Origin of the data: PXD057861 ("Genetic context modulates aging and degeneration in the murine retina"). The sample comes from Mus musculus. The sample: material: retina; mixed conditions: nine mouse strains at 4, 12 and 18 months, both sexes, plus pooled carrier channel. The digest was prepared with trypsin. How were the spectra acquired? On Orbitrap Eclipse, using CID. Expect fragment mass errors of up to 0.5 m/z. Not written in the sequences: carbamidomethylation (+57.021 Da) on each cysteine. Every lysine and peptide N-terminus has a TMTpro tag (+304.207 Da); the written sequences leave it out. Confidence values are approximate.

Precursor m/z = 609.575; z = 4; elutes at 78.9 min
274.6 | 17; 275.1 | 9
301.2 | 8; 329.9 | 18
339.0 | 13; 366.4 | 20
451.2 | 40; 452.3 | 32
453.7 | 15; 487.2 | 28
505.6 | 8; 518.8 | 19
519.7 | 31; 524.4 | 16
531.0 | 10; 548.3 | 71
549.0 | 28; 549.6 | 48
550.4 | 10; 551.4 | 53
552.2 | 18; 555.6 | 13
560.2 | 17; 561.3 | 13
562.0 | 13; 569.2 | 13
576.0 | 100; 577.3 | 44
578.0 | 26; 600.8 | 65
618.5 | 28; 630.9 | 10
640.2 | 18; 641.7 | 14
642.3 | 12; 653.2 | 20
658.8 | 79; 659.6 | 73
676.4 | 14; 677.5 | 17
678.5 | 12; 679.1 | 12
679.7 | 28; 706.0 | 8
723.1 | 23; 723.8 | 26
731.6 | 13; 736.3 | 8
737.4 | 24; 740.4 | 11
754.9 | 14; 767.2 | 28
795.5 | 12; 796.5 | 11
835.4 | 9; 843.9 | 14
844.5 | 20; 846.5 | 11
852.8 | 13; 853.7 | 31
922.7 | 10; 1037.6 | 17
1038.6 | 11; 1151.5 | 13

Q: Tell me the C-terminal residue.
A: That is arginine (R).

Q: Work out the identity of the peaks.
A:
* 549.0 = y6++
* 577.3 = y7++
* 658.8 = y8++
* 767.2 = y10++
* 795.5 = y11++
* 852.8 = y12++
* 569.2 = y12+++
* 618.5 = b3
* 731.6 = b4
* 846.5 = b5
* 551.4 = b8-H2O++

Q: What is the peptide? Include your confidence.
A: VTLLDGSEYGCDVDKR [98%]

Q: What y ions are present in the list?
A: y6, y7, y8, y10, y11 and y12.